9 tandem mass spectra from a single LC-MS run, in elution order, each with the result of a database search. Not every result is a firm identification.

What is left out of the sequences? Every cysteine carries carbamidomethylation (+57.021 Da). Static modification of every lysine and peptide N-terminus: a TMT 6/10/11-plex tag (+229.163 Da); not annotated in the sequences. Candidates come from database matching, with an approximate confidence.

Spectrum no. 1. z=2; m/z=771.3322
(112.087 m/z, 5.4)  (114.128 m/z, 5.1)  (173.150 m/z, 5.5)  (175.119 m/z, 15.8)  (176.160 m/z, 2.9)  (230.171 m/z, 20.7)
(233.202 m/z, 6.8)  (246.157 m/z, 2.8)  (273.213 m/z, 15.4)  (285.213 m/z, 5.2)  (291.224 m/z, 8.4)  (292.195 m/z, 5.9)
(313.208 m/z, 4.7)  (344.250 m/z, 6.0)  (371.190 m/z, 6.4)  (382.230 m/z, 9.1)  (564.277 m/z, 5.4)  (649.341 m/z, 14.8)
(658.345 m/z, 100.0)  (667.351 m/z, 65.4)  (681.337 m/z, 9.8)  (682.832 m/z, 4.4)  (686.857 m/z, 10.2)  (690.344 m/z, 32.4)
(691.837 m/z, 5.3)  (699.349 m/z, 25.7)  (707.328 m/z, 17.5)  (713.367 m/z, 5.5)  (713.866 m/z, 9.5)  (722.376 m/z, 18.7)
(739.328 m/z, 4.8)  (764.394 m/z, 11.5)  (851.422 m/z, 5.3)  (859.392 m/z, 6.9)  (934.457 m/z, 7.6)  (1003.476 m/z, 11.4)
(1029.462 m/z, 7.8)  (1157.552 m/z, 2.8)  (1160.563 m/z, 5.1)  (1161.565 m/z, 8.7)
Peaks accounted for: 112.09 imm. R-NH3, 175.12 y1+, 230.17 intact tag, 246.16 y2+, 564.28 y6+, 764.39 y8+, 851.42 y9+, 934.46 y10-CH4SO+
Possible sequences:
#1 M[+15.9949]S[+79.9663]M[+15.9949]SSISSGSAR	moderate, 80%
#2 M[+15.9949]SM[+15.9949]S[+79.9663]SISSGSAR	very low, 10%
Protein match: Serine/threonine-protein kinase 32C (Stk32c, Q8QZV4); Position in protein: 68-79

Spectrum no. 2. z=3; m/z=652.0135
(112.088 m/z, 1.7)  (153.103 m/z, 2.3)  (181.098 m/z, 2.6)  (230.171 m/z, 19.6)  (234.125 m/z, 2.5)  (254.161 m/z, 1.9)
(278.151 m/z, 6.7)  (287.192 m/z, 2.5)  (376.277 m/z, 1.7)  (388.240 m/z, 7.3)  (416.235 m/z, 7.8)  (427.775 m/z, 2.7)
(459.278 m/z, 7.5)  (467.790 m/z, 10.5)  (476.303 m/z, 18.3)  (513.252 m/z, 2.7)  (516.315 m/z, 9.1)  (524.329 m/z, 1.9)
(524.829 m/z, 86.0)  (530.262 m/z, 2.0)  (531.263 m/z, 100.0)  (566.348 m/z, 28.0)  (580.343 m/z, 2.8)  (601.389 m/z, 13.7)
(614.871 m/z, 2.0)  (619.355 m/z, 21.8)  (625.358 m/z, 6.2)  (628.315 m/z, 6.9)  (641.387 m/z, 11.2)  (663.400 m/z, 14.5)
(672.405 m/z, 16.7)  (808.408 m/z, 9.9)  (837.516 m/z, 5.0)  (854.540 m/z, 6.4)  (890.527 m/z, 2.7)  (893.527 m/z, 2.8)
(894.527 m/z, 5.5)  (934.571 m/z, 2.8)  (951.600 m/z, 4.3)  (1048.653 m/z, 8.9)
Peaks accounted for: 112.09 imm. R-NH3, 230.17 intact tag, 254.16 int. PR, 287.19 b1+, 376.28 y1+, 388.24 a2+, 416.24 b2+, 427.78 y5++, 467.79 y6-NH3++, 476.30 y6++, 513.25 b3-H2O+, 516.32 y7-NH3++, 524.83 y7++, 531.26 b3+, 566.35 y8-H3PO4++, 601.39 y3+, 614.87 y9-H3PO4++, 619.36 parent-H3PO4+++, 628.32 b4+, 663.40 y10-H3PO4++, 808.41 b6-H3PO4+, 837.52 y5-NH3+, 854.54 y5+, 934.57 y6-NH3+, 951.60 y6+, 1048.65 y7+
Possible sequences:
#1 GEDPPT[+79.9663]PPPRPQK	very high, 99%
Mods: phosphorylation on T6; Molecular formula: C78[13C]8H139N20[15N]2O27P; Monoisotopic mass: 1953.0127 Da; Protein match: RalBP1-associated Eps domain-containing protein 2 (Reps2, Q80XA6); Position in protein: 461-473

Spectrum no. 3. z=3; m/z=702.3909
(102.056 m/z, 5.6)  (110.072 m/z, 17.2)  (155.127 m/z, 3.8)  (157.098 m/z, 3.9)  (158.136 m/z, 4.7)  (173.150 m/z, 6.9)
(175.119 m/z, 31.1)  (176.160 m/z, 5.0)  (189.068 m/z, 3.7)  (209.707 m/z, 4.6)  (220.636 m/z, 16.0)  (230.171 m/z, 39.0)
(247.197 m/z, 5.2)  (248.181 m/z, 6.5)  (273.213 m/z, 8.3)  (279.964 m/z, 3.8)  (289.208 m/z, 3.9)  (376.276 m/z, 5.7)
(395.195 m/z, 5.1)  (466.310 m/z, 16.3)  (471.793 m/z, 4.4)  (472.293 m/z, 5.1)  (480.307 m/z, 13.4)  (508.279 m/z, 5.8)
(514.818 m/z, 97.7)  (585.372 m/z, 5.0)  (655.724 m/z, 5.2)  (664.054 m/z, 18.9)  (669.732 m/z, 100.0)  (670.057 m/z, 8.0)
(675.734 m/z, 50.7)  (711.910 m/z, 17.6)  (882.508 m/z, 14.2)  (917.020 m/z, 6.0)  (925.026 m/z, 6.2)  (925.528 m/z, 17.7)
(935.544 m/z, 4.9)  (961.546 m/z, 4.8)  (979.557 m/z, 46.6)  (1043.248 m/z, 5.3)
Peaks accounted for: 102.06 imm. E, 175.12 y1+, 230.17 intact tag, 395.20 int. PPAE, 471.79 b4-NH3++, 472.29 y4+, 480.31 b4++, 508.28 int. PPAEL, 514.82 b5-H3PO4++, 585.37 y5+, 669.73 parent-H3PO4+++, 711.91 b9-H3PO4++, 882.51 y8+, 961.55 y9-H2O+, 979.56 y9+
Possible sequences:
#1 KRSES[+79.9663]PPAELPSLR	high, 90%
Mods: phosphorylation on S5; Molecular formula: C83[13C]8H156N23[15N]2O29P; Monoisotopic mass: 2104.1447 Da; Protein match: E3 ubiquitin-protein ligase TRIP12 (Trip12, G5E870); Position in protein: 308-321

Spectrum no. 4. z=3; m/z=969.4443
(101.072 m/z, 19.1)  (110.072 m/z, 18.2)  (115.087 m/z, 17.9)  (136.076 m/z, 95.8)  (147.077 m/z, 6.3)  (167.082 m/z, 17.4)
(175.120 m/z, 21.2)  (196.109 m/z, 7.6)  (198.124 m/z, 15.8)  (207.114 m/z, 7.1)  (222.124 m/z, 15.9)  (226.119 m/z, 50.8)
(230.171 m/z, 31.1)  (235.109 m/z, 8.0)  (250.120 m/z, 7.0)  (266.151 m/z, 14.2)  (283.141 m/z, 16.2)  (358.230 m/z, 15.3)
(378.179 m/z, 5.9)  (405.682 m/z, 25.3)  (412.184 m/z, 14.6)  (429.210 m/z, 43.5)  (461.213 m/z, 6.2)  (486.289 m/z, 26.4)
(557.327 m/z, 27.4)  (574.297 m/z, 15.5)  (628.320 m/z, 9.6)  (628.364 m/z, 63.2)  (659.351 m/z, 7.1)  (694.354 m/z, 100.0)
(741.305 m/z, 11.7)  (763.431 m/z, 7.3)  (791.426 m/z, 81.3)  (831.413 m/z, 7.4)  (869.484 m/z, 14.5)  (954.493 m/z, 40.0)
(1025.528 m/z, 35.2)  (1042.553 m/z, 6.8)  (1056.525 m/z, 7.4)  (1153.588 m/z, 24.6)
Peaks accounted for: 101.07 imm. Q, 110.07 imm. H, 136.08 imm. Y, 147.08 y1+, 198.12 int. PQ-CO, 207.11 int. AY-CO, 226.12 int. PQ, 230.17 intact tag, 235.11 int. AY, 266.15 int. PPA, 283.14 int. PQG, 358.23 b1+, 412.18 y4-NH3+, 429.21 y4+, 486.29 b2+, 557.33 b3+, 628.32 int. PQHPPA, 628.36 b4+, 694.35 y7+, 763.43 a5+, 791.43 b5+, 831.41 y8+, 954.49 b6+, 1025.53 b7+, 1056.53 y10+, 1153.59 b8+
Possible sequences:
#1 QQAAYYAQTS[+79.9663]PQGM[+15.9949]PQHPPAPQGQ	high, 85%
#2 QQAAYYAQT[+79.9663]SPQGM[+15.9949]PQHPPAPQGQ	very low, 15%
Mods: phosphorylation on S10 and oxidation on M14; Molecular formula: C120[13C]4H186N34[15N]O42PS; Monoisotopic mass: 2905.3057 Da; Protein match: Far upstream element-binding protein 1 (Fubp1, A0A0G2JGW9); Position in protein: 620-643

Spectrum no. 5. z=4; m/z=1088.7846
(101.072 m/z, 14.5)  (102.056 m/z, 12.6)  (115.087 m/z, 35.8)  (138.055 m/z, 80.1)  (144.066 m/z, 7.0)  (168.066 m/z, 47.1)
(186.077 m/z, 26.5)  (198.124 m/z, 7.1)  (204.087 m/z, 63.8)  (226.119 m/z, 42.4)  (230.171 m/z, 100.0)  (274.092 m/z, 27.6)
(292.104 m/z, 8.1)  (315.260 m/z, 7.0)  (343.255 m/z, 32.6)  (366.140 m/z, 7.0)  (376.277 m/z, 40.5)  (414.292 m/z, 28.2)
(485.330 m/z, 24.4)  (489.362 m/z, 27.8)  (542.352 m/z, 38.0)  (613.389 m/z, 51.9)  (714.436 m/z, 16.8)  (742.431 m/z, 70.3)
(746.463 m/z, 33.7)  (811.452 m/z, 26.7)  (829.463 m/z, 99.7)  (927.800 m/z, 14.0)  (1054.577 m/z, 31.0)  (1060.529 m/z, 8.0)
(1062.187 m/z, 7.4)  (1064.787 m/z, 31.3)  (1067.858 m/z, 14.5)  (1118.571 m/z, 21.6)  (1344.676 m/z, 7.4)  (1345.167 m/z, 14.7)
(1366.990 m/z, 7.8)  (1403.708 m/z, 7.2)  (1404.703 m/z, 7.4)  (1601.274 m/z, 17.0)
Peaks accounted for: 101.07 imm. Q, 102.06 imm. E, 198.12 int. PQ-CO, 226.12 int. PQ, 230.17 intact tag, 315.26 a1+, 343.26 b1+, 376.28 y1+, 414.29 b2+, 485.33 b3+, 489.36 y2+, 542.35 b4+, 613.39 b5+, 714.44 a6+, 742.43 b6+, 746.46 y4+, 811.45 b7-H2O+, 829.46 b7+, 1054.58 b9+, 1118.57 y7+, 1344.68 y20-NH3++, 1345.17 y20-NH3++ isotope, 1403.71 y10+, 1404.70 y10+ isotope
Possible sequences:
#1 LAAGAESPQPASGNS[+79.9663]PSEDDRSKSAPTSPCDQELK	low, 40%
#2 LAAGAESPQPAS[+79.9663]GNSPSEDDRSKSAPTSPCDQELK	very low, 10%
#3 LAAGAESPQPASGNSPSEDDRS[+79.9663]KSAPTSPCDQELK	very low, 10%
#4 LAAGAESPQPASGNSPSEDDRSKS[+79.9663]APTSPCDQELK	very low, 10%

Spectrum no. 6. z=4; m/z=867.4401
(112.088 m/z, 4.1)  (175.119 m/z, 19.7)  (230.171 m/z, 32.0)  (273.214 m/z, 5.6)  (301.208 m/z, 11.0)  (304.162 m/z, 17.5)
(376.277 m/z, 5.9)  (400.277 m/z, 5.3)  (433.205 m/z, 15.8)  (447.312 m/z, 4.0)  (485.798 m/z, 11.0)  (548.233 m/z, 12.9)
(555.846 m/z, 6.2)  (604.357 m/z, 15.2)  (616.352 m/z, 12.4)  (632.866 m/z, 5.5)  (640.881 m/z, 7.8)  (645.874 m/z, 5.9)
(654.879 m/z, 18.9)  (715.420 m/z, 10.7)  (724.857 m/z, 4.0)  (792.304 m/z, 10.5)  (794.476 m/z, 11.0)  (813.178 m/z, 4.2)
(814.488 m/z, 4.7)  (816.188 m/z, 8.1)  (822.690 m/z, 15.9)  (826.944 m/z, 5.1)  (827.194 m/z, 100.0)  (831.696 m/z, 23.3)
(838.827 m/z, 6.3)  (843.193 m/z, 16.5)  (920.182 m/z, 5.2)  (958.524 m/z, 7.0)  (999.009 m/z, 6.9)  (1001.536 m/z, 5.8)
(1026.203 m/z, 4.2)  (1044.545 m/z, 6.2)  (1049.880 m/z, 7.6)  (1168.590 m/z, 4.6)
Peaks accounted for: 112.09 imm. R-NH3, 175.12 y1+, 230.17 intact tag, 273.21 a1+, 301.21 b1+, 304.16 y2+, 400.28 b2+, 433.21 y3+, 485.80 b7++, 548.23 y4+, 604.36 b10-H3PO4++, 616.35 b4+, 654.88 b11-H3PO4++, 715.42 b5+, 724.86 y10++, 792.30 y6+, 814.49 b6+
Possible sequences:
#1 AVSEVVRPAS[+79.9663]TPPIM[+15.9949]ASAIKDEDDEER	moderate, 75%
#2 AVSEVVRPAST[+79.9663]PPIM[+15.9949]ASAIKDEDDEER	very low, 20%
Protein match: SRC kinase signaling inhibitor 1 (Srcin1, Q9QWI6); Position in protein: 1125-1151

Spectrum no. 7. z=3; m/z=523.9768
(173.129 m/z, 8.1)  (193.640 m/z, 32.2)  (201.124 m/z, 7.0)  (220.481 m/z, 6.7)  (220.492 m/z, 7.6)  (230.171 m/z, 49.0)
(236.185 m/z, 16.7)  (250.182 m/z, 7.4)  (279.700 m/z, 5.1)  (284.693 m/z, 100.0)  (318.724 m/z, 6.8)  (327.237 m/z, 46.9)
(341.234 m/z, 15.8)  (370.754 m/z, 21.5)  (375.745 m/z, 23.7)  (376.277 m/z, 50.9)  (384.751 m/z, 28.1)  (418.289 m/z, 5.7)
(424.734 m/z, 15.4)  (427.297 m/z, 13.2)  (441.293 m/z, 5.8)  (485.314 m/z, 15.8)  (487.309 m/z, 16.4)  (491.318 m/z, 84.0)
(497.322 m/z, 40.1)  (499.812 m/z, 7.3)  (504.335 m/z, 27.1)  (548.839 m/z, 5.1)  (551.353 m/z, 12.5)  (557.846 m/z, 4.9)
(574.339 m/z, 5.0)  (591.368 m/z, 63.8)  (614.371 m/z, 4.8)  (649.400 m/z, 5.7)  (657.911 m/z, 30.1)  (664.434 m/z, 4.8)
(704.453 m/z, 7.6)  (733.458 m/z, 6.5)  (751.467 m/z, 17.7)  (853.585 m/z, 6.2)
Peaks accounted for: 173.13 int. LS-CO, 193.64 b1++, 201.12 int. LS, 230.17 intact tag, 250.18 b2++, 284.69 b3-H3PO4++, 341.23 b4-H3PO4++, 376.28 y1+, 384.75 b5-H3PO4++, 424.73 b5-H2O++, 441.29 b6-H3PO4++, 487.31 y2-NH3+, 491.32 parent-H3PO4+++, 504.34 y2+, 548.84 b8-H3PO4++, 574.34 y3-NH3+, 591.37 y3+, 704.45 y4+
Possible sequences:
#1 RLS[+79.9663]LSLSQK	very high, 99%
Mods: phosphorylation on S3; Molecular formula: C60[13C]8H123N16[15N]2O21P; Monoisotopic mass: 1568.9057 Da; Protein match: Striated muscle-specific serine/threonine-protein kinase (Speg, Q62407); Position in protein: 2411-2419

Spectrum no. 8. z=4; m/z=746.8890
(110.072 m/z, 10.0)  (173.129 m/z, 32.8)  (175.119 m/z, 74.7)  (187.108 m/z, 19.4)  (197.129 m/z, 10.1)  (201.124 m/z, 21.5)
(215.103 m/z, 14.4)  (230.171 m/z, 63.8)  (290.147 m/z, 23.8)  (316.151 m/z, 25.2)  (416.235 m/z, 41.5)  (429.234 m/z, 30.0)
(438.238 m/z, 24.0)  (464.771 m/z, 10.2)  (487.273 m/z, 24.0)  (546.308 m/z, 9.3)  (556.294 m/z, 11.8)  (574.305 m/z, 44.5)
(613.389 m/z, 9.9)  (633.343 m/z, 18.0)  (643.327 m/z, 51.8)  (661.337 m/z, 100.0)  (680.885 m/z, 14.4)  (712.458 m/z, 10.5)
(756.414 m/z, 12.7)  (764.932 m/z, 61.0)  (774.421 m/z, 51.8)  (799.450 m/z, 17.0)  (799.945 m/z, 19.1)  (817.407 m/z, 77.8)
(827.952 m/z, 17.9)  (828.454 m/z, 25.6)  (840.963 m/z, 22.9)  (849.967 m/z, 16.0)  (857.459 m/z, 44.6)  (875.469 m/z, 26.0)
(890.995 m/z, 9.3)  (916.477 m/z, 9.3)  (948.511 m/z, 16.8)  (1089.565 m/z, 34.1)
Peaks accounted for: 173.13 int. SL-CO, 175.12 y1+, 187.11 int. VD-CO, 197.13 int. VP, 201.12 int. SL, 215.10 int. VD, 230.17 intact tag, 290.15 y2+, 316.15 int. TVD, 416.24 b2+, 429.23 int. LTVD, 487.27 b3+, 546.31 a4+, 556.29 b4-H2O+, 574.31 b4+, 613.39 int. PASK, 633.34 a5+, 643.33 b5-H2O+, 661.34 b5+, 680.89 y10++, 712.46 int. PASKV, 756.41 b6-H2O+, 764.93 y12++, 774.42 b6+, 799.45 y13-H3PO4++, 799.95 y13-H3PO4++ isotope, 817.41 y7+, 849.97 y14-H3PO4++, 857.46 b7-H2O+, 875.47 b7+, 916.48 y8+, 1089.57 b9+
Possible sequences:
#1 ADASSLTVDVTS[+79.9663]PASKVPTTVEDR	high, 95%
Mods: phosphorylation on S12; Molecular formula: C118[13C]8H213N30[15N]2O48P; Monoisotopic mass: 2983.5157 Da; Protein match: Golgi reassembly-stacking protein 2 (Gorasp2, Q99JX3); Position in protein: 407-430

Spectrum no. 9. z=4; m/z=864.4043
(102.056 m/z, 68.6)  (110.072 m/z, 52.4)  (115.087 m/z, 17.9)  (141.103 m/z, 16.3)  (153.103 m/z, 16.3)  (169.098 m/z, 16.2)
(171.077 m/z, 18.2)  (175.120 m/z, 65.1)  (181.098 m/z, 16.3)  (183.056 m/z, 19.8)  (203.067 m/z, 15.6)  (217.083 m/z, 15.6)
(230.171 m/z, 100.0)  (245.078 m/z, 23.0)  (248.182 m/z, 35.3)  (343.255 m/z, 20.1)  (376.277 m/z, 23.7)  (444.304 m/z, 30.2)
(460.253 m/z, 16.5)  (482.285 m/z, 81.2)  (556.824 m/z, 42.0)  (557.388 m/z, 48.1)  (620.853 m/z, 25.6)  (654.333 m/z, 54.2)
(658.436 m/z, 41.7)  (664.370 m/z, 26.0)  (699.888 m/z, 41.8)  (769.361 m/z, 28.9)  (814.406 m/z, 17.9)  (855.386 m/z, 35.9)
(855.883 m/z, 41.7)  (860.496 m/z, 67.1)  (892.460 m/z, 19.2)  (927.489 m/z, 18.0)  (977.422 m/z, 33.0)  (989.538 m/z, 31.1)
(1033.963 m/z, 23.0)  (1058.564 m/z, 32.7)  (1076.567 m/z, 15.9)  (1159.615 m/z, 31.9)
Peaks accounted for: 102.06 imm. E, 110.07 imm. H, 175.12 y1+, 203.07 int. SD, 217.08 int. ES, 230.17 intact tag, 245.08 int. DE, 343.26 b1+, 444.30 b2+, 482.29 y4+, 557.39 b3+, 654.33 y6+, 658.44 b4+, 769.36 y7+, 855.39 y17-H3PO4++, 855.88 y17-H3PO4++ isotope, 860.50 b6+, 977.42 y19-H3PO4++, 989.54 b7+, 1033.96 y20-H3PO4++, 1058.56 b8-H2O+, 1076.57 b8+, 1159.62 b9-H2O+
Possible sequences:
#1 LTLTSDESTLIEDGNGRS[+79.9663]DGSLDDGDGIHR	low, 45%
#2 LTLTSDESTLIEDGNGRSDGS[+79.9663]LDDGDGIHR	low, 40%
Protein match: Serine incorporator 1 (Serinc1, Q9QZI8); Position in protein: 344-373

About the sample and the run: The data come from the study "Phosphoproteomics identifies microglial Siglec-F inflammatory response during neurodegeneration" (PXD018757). Derived from Mus musculus. Proteins were subjected to digestion with trypsin. Dissociation method: HCD.